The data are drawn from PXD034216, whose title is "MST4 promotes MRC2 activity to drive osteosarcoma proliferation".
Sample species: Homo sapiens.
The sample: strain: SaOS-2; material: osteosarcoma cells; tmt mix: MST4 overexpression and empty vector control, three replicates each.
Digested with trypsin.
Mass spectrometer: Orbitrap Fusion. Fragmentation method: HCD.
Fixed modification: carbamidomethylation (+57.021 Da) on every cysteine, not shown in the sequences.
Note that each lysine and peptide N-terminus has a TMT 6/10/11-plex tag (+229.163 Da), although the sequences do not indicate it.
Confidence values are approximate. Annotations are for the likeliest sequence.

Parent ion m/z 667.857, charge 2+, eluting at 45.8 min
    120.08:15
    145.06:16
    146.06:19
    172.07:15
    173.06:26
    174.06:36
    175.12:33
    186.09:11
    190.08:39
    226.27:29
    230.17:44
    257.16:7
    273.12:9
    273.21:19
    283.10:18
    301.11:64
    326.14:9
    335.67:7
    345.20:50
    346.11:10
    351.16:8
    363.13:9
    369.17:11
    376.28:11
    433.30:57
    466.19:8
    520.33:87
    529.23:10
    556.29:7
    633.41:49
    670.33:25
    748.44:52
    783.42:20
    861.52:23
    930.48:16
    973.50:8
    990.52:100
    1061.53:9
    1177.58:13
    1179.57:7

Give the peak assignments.
175.12 y1
990.52 y8
345.20 b1
556.29 b3
670.33 b4
783.42 b5
930.48 b6
1061.53 b7
257.16 y2-NH3
973.50 y8-NH3
326.14 internal PNN
120.08 immonium F
230.17 tag ion

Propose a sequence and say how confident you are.
DPNNLFMVR
ID confidence: very strong, 99%
Alternatives: n/a